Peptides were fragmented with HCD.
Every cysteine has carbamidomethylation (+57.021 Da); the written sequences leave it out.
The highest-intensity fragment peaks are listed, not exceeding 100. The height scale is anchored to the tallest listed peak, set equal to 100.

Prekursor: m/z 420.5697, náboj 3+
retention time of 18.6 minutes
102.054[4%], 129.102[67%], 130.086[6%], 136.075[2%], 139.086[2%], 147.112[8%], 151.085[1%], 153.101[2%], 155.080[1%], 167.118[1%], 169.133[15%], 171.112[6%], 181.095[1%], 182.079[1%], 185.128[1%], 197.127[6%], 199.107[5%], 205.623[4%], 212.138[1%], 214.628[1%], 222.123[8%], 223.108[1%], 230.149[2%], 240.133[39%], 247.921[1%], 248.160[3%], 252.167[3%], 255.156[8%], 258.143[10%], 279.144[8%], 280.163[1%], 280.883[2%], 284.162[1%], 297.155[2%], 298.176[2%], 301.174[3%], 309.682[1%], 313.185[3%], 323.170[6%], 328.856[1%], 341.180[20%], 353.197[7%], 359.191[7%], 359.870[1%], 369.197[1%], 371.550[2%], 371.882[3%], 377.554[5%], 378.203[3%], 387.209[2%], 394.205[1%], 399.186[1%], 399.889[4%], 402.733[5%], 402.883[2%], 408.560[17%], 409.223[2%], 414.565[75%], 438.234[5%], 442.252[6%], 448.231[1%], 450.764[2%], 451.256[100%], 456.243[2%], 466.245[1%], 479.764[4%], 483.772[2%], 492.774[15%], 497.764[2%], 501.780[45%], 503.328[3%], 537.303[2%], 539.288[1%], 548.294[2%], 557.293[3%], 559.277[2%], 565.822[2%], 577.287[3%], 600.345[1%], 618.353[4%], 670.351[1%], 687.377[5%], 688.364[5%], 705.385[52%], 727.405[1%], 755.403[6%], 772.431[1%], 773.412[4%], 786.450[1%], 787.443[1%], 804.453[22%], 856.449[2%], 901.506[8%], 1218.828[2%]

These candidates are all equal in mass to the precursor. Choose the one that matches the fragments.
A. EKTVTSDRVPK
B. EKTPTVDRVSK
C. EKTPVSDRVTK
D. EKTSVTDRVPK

Choose C, EKTPVSDRVTK. A count of matched b and y ions gives 9 for A, 11 for B, 18 for C and 8 for D.

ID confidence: 0.99
Matched peaks: 102.054: a1 | 129.102: y1-H2O | 130.086: y1-NH3 | 147.112: y1 | 169.133: int. PV-CO | 171.112: int. TP-CO | 181.095: int. TP-H2O | 197.127: int. PV | 199.107: int. TP | 230.149: a2 | 240.133: b2-H2O | 248.160: y2 | 252.167: y4^2 | 258.143: b2 | 280.163: int. TPV-H2O | 298.176: int. TPV | 301.174: y8^3 | 309.682: y5^2 | 341.180: b3-H2O | 353.197: y6^2 | 359.191: b3 | 377.554: y10^3 | 399.186: int. PVSD | 402.733: y7^2 | 414.565: precursor-H2O^3 | 438.234: b4-H2O | 442.252: y8-H2O^2 | 448.231: b8-H2O^2 | 451.256: y8^2 | 456.243: b4 | 492.774: y9-H2O^2 | 497.764: b9-H2O^2 | 501.780: y9^2 | 503.328: y4 | 537.303: b5-H2O | 548.294: b10-H2O^2 | 557.293: b10^2 | 565.822: y10^2 | 600.345: y5-H2O | 618.353: y5 | 687.377: y6-H2O | 688.364: y6-NH3 | 705.385: y6 | 786.450: y7-H2O | 804.453: y7 | 901.506: y8